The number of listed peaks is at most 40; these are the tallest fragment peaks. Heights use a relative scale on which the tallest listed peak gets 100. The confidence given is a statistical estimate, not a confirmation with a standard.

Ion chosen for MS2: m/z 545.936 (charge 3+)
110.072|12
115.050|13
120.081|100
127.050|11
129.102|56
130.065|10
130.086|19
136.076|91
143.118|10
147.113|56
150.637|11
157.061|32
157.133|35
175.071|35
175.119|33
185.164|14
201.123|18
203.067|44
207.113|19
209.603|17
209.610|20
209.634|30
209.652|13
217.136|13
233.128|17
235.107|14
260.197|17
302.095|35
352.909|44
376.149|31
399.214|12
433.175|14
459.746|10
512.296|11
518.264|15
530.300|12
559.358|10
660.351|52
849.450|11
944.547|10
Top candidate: SDNPYDAADKWLLK
Estimated confidence: secure, 99%
Next best: n/a
Modified residues: none | Share of listed intensity explained: 42% | Observed mass: 1634.786 Da | Order not shown by the fragments: S1-D2, P4-Y5, A7-K10, W11-L12
Fragment ions: y1-H2O at 129.102, y1-NH3 at 130.086, imm Y at 136.076, y1 at 147.113, a2 at 175.071, b2 at 203.067, y2 at 260.197, int. PYD at 376.149, y9++ at 530.300, y4 at 559.358, y11++ at 660.351, y8 at 944.547

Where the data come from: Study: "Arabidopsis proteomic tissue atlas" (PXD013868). The analysed material came from Arabidopsis thaliana. The sample: strain: Columbia-0; genotype: wild type. Proteins were cut into peptides with trypsin. Setup: Q Exactive HF, HCD.